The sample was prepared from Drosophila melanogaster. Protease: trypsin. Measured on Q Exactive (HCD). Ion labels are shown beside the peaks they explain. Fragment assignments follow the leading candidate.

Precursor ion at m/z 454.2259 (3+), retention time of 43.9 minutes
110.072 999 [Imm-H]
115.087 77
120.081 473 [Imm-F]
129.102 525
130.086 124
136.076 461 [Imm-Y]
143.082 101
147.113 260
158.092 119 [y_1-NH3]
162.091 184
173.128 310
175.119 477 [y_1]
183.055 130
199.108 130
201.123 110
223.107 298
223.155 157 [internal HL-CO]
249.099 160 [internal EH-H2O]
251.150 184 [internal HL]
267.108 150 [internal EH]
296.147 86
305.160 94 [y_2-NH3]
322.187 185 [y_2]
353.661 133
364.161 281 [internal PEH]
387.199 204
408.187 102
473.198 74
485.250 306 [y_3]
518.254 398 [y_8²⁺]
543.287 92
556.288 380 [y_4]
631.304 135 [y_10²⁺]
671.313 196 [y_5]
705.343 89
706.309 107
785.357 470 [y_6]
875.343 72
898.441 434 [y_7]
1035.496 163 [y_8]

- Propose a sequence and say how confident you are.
  VPEHLNDAYFR
Estimated confidence: 0.99

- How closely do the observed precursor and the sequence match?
  m/z calculated: 454.2263. Resulting error: -0.9 ppm.

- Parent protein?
  Large ribosomal subunit protein eL6 (RpL6, Q9V9W3), residues 178 to 188.